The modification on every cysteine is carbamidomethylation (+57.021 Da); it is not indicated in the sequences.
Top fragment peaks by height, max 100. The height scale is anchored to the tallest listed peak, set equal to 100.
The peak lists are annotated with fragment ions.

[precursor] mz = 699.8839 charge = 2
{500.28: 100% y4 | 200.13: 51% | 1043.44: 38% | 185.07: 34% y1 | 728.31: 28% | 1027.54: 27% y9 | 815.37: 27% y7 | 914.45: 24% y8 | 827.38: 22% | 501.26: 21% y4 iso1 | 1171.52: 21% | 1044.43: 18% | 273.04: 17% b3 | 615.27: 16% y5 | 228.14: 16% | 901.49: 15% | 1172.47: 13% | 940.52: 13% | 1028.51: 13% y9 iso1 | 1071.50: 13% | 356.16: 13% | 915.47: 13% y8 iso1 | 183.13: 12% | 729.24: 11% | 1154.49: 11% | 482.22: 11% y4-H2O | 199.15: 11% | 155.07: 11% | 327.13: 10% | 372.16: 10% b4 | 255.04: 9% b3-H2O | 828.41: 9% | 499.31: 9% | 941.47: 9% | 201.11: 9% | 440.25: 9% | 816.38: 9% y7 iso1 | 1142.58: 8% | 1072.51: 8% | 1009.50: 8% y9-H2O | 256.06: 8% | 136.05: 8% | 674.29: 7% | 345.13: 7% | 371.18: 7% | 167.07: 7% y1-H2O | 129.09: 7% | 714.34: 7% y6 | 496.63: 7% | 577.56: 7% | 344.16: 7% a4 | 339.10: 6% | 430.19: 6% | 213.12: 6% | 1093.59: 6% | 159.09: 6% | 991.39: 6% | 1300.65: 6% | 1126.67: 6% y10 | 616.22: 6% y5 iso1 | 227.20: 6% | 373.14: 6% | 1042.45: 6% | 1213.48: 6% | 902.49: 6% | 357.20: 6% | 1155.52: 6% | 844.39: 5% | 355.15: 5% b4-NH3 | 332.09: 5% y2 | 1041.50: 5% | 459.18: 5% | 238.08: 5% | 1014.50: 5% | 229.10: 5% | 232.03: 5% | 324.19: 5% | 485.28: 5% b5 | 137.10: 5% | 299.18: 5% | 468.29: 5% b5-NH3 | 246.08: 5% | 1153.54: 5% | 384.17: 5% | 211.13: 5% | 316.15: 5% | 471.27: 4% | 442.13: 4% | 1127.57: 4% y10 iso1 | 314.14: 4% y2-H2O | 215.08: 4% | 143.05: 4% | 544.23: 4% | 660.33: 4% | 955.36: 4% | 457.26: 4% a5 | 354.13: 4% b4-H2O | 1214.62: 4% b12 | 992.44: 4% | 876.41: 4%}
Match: GSQVLVTVDPAFR(+10)
Est. probability: 99%
Mods: a heavy SILAC label on R13
Molecular formula: C56[13C]6H101N13[15N]4O19
Matched intensity: 39%
Bond coverage: 9 of 12
From protein: Pyruvate kinase PKLR (PKLR, P30613)
Residues: 180-192

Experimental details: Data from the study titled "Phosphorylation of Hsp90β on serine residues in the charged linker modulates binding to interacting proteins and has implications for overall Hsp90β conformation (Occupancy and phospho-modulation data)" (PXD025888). The analysed material came from Homo sapiens. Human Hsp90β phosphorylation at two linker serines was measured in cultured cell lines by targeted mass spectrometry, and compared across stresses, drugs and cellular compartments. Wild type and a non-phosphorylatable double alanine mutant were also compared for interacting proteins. Instrument | Orbitrap Fusion. Fragments were measured at unit resolution, so match them within 0.5 m/z.